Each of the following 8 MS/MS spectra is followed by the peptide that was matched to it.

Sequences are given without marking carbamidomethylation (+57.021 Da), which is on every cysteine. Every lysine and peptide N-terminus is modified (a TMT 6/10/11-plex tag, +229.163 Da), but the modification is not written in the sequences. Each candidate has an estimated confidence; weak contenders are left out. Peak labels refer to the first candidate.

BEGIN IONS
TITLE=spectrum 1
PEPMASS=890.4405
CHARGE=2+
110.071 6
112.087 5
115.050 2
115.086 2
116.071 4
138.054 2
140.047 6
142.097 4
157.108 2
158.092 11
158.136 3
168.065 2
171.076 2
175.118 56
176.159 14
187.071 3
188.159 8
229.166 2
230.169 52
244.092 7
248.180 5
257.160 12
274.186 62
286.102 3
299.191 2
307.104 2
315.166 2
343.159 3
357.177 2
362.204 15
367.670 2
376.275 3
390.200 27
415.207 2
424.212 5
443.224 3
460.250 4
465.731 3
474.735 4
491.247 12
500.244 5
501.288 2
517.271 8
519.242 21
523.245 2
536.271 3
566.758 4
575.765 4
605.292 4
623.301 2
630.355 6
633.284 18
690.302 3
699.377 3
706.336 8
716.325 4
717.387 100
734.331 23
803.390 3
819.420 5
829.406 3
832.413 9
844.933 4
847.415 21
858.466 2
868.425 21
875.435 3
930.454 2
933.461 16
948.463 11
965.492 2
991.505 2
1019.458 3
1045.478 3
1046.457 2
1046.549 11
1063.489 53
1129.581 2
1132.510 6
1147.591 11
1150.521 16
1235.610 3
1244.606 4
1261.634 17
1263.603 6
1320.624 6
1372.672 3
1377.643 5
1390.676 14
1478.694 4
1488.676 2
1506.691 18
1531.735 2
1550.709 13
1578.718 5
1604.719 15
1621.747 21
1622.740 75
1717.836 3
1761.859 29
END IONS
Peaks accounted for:
112.09 imm. R-NH3
115.05 int GG
157.11 y1-H2O
158.09 y1-NH3
175.12 y1
187.07 int GE
230.17 cleaved tag
244.09 int EN
257.16 y2-NH3
274.19 y2
315.17 int SLGG
343.16 int GGEV
357.18 int LGGE
362.20 a1
390.20 b1
443.22 y4-NH3
460.25 y4
491.25 a2
500.24 y5-NH3
517.27 y5
519.24 b2
605.29 a3
630.36 y6
633.28 b3
699.38 y7-H2O
706.34 a4
716.33 b4-H2O
717.39 y7
734.33 b4
819.42 a5
829.41 b5-H2O
832.41 y8
847.42 b5
930.45 b6-H2O
933.46 y9
948.46 b6
1045.48 b7-H2O
1046.46 b7-NH3
1046.55 y10
1063.49 b7
1129.58 y11-H2O
1132.51 b8-H2O
1147.59 y11
1150.52 b8
1235.61 a9
1244.61 y12-NH3
1261.63 y12
1263.60 b9
1320.62 b10
1372.67 y13-H2O
1377.64 b11
1390.68 y13
1478.69 a12
1488.68 b12-H2O
1506.69 b12
Peptide call: CENTLTDSLGGEVR
Chance of being right: 99%
Modified residues: only the fixed ones | Calculated mass: 1778.8672 Da | Bond coverage: 13 of 13 | Residues whose order the peaks leave open: none

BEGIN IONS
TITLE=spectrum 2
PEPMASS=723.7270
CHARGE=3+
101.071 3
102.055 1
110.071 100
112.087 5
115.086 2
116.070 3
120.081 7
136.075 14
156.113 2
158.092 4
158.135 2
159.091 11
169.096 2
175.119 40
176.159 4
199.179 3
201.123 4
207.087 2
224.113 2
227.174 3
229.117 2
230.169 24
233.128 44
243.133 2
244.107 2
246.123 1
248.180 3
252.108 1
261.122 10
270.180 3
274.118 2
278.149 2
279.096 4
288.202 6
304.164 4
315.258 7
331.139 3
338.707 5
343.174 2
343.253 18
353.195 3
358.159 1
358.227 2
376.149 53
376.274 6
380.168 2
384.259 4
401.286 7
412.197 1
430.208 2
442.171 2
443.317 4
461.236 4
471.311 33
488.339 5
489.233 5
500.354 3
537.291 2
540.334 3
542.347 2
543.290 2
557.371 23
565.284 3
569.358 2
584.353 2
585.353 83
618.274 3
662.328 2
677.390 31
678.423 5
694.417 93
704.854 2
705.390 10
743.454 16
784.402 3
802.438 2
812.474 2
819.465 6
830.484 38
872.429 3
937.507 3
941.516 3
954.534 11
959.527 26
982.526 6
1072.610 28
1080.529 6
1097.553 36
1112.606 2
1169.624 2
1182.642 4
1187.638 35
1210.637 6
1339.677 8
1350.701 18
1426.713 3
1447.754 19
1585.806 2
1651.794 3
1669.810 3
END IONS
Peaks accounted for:
101.07 imm. Q
102.06 imm. E
110.07 imm. H
112.09 imm. R-NH3
136.08 imm. Y
158.09 y1-NH3
159.09 imm. W
175.12 y1
199.18 int LI-CO
201.12 int DL-CO
224.11 int NH-CO
227.17 int LI
229.12 int DL
230.17 cleaved tag
233.13 int PY-CO
243.13 int LE
244.11 int WG
246.12 int SW-CO
252.11 int NH
261.12 int PY
270.18 int GVL
274.12 int SW
279.10 int YD
288.20 y2
315.26 a1
331.14 int SWG
343.17 int WGV
343.25 b1
353.20 b4-NH3 2+
358.16 int DLE
376.15 int PYD
380.17 int QNH
384.26 y3-NH3
401.29 y3
430.21 int SWGV
443.32 a2
471.31 b2
489.23 int PYDL
500.35 y4
557.37 y5
585.35 b3
618.27 int PYDLE
704.85 b10-H2O 2+
705.39 b4-NH3
743.45 y6
784.40 y13-NH3 2+
802.44 b5-NH3
812.47 y7-H2O
819.47 b5
830.48 y7
941.52 y8-H2O
954.53 a6
959.53 y8
982.53 b6
1072.61 y9
1080.53 b7-NH3
1097.55 b7
1169.62 y10-H2O
1182.64 a8
1187.64 y10
1210.64 b8
1339.68 b9
1350.70 y11
1426.71 b10
1447.75 y12
1651.79 b12-H2O
1669.81 b12
Peptide call: LQNHPYDLESWGVLIR
Chance of being right: 99%
Modified residues: only the fixed ones | Calculated mass: 2168.1581 Da | Bond coverage: 15 of 15 | Residues whose order the peaks leave open: none

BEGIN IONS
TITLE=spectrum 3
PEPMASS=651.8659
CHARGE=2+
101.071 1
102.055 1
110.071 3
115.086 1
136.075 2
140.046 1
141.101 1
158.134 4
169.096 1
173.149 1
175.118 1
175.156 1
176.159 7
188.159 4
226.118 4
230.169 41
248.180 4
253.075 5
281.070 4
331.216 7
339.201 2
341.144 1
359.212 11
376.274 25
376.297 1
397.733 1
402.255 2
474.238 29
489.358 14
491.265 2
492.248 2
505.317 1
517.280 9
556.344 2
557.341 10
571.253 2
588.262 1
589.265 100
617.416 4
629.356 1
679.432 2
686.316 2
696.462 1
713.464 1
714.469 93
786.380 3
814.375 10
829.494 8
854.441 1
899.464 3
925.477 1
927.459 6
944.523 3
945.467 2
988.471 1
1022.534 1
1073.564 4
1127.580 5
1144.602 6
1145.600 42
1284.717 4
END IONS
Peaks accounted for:
101.07 imm. Q
102.06 imm. E
226.12 int PQ
230.17 cleaved tag
331.22 a1
339.20 int PQL
341.14 int DPQ
359.21 b1
376.27 y1
474.24 b2
489.36 y2
571.25 b3-H2O
589.27 b3
617.42 y3
686.32 b4
696.46 y4-H2O
714.47 y4
786.38 a5
814.38 b5
829.49 y5
899.46 a6
927.46 b6
944.52 y6
Peptide call: EDDPQLK
Chance of being right: 99%
Modified residues: only the fixed ones | Calculated mass: 1301.7233 Da | Bond coverage: 6 of 6 | Residues whose order the peaks leave open: none

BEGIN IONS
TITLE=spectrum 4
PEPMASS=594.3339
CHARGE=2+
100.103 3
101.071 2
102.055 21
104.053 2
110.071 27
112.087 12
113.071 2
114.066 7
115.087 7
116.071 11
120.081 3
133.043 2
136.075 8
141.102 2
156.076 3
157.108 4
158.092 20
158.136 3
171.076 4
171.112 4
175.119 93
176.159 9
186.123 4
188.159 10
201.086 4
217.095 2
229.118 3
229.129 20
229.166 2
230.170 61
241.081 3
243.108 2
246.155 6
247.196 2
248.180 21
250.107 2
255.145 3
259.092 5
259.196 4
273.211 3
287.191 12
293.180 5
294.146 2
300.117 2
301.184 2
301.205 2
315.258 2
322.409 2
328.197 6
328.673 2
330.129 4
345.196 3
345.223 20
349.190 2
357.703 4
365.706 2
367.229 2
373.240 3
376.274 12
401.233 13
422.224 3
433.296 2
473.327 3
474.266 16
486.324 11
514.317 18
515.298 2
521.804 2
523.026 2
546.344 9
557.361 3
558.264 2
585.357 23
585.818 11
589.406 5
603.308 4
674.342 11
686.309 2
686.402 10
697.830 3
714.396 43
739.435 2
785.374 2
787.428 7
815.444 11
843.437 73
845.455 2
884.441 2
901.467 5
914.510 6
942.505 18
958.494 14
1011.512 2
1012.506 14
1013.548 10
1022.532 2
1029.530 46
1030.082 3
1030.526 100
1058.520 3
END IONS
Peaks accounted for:
102.06 imm. E
112.09 imm. R-NH3
157.11 y1-H2O
158.09 y1-NH3
171.11 int VA
175.12 y1
201.09 int AE
229.12 int EV
229.13 y2-NH3
230.17 cleaved tag
241.08 int EE-H2O
246.16 y2
259.09 int EE
259.20 a1
287.19 b1
328.20 y3-NH3
328.67 y6-H2O 2+
330.13 int AEE
345.22 y3
373.24 a2
401.23 b2
474.27 y4
486.32 a3
514.32 b3
557.36 a4
585.36 b4
585.82 precursor-NH3 2+
603.31 y5
674.34 y6
686.40 a5
714.40 b5
787.43 y7
815.44 a6
843.44 b6
884.44 y8-NH3
901.47 y8
914.51 a7
942.51 b7
1013.55 b8
Peptide call: GNLAEEVAR
Chance of being right: 99%
Modified residues: only the fixed ones | Calculated mass: 1186.6509 Da | Bond coverage: 8 of 8 | Residues whose order the peaks leave open: none

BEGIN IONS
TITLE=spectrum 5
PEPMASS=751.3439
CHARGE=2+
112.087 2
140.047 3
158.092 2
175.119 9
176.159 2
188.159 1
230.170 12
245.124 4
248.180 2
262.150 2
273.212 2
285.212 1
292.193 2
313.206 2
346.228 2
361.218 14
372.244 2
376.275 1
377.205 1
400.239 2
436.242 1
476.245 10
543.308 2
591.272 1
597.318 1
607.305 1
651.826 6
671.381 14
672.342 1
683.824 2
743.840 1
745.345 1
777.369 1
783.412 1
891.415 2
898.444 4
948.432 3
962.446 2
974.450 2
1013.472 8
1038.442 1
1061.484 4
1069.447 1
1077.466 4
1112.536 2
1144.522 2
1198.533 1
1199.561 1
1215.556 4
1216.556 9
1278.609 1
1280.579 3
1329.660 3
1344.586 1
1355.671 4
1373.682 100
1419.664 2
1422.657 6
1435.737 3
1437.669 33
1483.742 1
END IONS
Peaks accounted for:
112.09 imm. R-NH3
158.09 y1-NH3
175.12 y1
230.17 cleaved tag
245.12 y2-NH3
262.15 y2
361.22 y3
377.21 b1
400.24 b2-CH4SO
436.24 a2
476.25 y4
591.27 y5
777.37 y7
891.42 y8
962.45 b7-CH4SO
974.45 y9-CH4SO
1038.44 y9
1061.48 y10-CH4SO
1077.47 b8-CH4SO
Peptide call: M(+15.99)SM(+15.99)NSVDDVSR
Chance of being right: 99%
Modified residues: oxidation on M1 and oxidation on M3 | Calculated mass: 1500.6751 Da | Bond coverage: 9 of 10 | Residues whose order the peaks leave open: S5-V6

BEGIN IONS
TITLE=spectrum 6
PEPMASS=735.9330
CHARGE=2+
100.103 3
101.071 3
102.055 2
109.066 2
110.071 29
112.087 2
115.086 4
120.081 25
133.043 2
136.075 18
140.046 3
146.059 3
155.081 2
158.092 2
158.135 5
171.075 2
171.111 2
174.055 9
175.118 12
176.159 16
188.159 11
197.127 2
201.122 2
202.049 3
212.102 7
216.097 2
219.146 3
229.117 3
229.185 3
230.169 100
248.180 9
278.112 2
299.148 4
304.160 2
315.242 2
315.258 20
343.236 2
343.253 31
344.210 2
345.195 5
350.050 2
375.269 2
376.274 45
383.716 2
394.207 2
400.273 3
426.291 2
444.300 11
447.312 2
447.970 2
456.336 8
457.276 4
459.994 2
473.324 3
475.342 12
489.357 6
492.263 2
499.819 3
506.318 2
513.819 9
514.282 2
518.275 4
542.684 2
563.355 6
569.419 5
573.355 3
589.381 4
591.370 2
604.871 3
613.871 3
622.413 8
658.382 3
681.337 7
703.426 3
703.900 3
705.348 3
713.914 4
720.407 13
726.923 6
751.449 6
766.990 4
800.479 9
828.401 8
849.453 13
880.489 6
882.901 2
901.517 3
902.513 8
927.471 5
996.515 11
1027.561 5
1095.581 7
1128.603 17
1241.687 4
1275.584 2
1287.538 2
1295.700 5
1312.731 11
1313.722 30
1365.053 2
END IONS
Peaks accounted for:
102.06 imm. E
120.08 imm. F
230.17 cleaved tag
315.26 a1
343.25 b1
376.27 y1
426.29 b2-H2O
444.30 b2
475.34 y2
514.28 y6 2+
573.36 b3-H2O
591.37 b3
622.41 y3
720.41 b4
726.92 precursor-H2O 2+
751.45 y4
849.45 b5
880.49 y5
996.52 b6
1027.56 y6
1095.58 b7
1128.60 y7
Peptide call: ITFEEFVK
Chance of being right: 99%
Modified residues: only the fixed ones | Calculated mass: 1469.8536 Da | Bond coverage: 7 of 7 | Residues whose order the peaks leave open: none

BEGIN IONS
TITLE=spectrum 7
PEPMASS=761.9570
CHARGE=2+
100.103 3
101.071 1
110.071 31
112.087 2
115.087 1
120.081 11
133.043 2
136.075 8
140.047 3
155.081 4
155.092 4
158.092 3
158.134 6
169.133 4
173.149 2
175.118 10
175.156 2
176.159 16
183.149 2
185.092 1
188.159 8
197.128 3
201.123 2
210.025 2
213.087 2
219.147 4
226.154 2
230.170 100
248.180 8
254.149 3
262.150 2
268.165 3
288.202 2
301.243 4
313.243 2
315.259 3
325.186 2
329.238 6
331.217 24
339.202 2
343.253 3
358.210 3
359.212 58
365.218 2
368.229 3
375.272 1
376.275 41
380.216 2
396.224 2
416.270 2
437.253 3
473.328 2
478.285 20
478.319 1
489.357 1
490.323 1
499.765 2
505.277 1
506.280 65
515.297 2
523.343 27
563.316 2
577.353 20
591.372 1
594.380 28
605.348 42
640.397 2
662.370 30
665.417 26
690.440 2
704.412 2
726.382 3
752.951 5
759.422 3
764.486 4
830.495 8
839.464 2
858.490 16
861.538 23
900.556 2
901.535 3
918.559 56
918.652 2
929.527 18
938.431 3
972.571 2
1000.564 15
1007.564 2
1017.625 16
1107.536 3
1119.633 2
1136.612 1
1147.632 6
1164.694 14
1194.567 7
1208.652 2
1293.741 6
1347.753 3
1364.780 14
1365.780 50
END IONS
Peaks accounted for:
120.08 imm. F
155.08 int GP
169.13 int PV-CO
197.13 int PV
230.17 cleaved tag
254.15 int VGP
268.17 int PVA
325.19 int GPVA
331.22 a1
339.20 int PVAA
359.21 b1
376.28 y1
478.29 a2
506.28 b2
523.34 y2
577.35 a3
594.38 y3
605.35 b3
662.37 b4
665.42 y4
752.95 precursor-H2O 2+
759.42 b5
764.49 y5
830.50 a6
858.49 b6
861.54 y6
901.54 y7-NH3
918.56 y7
929.53 b7
972.57 a8
1000.56 b8
1017.63 y8
1119.63 a9
1147.63 b9
1164.69 y9
Peptide call: EFVGPVAAFK
Chance of being right: 99%
Modified residues: only the fixed ones | Calculated mass: 1521.8961 Da | Bond coverage: 9 of 9 | Residues whose order the peaks leave open: none

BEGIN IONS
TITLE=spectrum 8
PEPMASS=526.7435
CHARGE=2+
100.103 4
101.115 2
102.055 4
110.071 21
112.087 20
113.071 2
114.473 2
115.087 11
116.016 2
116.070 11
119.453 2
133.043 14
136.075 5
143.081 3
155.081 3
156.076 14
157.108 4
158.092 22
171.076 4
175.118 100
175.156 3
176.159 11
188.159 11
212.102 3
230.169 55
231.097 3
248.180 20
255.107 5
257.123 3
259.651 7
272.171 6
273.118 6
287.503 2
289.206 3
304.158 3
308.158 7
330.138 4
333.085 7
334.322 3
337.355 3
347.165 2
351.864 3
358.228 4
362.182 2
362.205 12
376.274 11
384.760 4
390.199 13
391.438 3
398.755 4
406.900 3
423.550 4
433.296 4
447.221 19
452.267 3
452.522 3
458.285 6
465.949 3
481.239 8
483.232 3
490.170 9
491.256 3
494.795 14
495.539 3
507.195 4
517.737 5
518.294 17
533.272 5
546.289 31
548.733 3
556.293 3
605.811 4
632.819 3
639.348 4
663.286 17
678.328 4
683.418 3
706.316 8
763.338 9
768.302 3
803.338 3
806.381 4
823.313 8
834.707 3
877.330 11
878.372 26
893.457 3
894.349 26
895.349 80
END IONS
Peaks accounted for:
112.09 imm. R-NH3
133.04 imm. C(cam)
157.11 y1-H2O
158.09 y1-NH3
175.12 y1
230.17 cleaved tag
273.12 y2-NH3
330.14 y3-NH3
333.09 int CGD
347.17 y3
362.21 a1
390.20 b1
447.22 b2
490.17 y4-NH3
507.20 y4
517.74 precursor-H2O 2+
518.29 a3
546.29 b3
663.29 y6
678.33 a4
706.32 b4
763.34 b5
878.37 b6
Peptide call: CGVCGDR
Chance of being right: 98%
Modified residues: only the fixed ones | Calculated mass: 1051.4742 Da | Bond coverage: 6 of 6 | Residues whose order the peaks leave open: none

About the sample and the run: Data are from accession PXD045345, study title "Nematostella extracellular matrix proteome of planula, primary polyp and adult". The sample was obtained from Nematostella vectensis. The enzyme used for digestion was trypsin. Instrument | Q Exactive.